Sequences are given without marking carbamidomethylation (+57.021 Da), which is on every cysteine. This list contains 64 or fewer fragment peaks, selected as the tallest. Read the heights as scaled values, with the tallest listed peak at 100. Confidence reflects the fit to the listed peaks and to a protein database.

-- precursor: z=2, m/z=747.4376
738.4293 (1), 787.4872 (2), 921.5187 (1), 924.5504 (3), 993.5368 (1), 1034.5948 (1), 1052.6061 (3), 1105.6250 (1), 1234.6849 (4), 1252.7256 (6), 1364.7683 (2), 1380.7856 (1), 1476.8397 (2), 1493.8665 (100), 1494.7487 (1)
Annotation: {"787.4872": "y(6)", "924.5504": "y(7) +H", "1052.6061": "y(8) +Q", "1252.7256": "y(10) +TV", "1380.7856": "y(11) +Q", "921.5187": "b(7)", "1034.5948": "b(8) +L", "1105.6250": "b(9) +A", "1234.6849": "b(10) +E", "738.4293": "parent-H2O(2+)", "1493.8665": "parent"}
Top candidate: IQTVQHK(+86.04)LAELK
Est. probability: 0.90
Modifications: hydroxyisobutyrylation on K7
Formula: C67H116N18O20
Backbone bonds with an ion: 9 of 11
Source protein: Long-chain specific acyl-CoA dehydrogenase, mitochondrial (Acadl, P51174)
Species: Mus musculus
Neutral mass: 1492.861 Da
Cleavage: one end was not made by the enzyme
Order not shown by the fragments: T3-V4, L11-K12

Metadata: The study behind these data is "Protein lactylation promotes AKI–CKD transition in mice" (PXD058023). Species: Mus musculus. Sample details: material: kidney. Proteolysis: trypsin. Run on timsTOF Pro. Fragments with a clear isotope pattern were recalculated as singly charged ions.